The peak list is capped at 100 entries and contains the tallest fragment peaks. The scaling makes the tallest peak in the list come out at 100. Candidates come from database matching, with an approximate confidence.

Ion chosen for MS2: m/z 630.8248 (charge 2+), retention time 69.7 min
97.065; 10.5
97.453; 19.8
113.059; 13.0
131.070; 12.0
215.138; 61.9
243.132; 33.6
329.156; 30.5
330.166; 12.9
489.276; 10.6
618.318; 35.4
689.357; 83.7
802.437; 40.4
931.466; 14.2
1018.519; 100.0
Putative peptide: LESELAELNSR
ID confidence: near certain
Mods: none
Calculated mass: 1259.6357 Da
Bond coverage: 6 of 10
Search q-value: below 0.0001
Protein: Epidermal growth factor receptor substrate 15 (CHLRE_06g304800v5, A0A2K3DR92)
Residues: 489-499
Protein's organism: Chlamydomonas reinhardtii
Precursor neutral mass: 1259.635 Da
Peak identities: 215.138 is a2+, 243.132 is b2+, 330.166 is b3+, 489.276 is y4+, 618.318 is y5+, 689.357 is y6+, 802.437 is y7+, 931.466 is y8+, 1018.519 is y9+

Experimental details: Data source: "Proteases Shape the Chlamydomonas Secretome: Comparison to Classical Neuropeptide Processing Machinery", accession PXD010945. Taxonomy: Chlamydomonas reinhardtii. Conditions of this sample: material: soluble secretome of mating gametes; extract: SDS-PAGE gel slice, tryptic digest. Digestion enzyme: trypsin. The mass spectrometer used for acquisition was Orbitrap Fusion.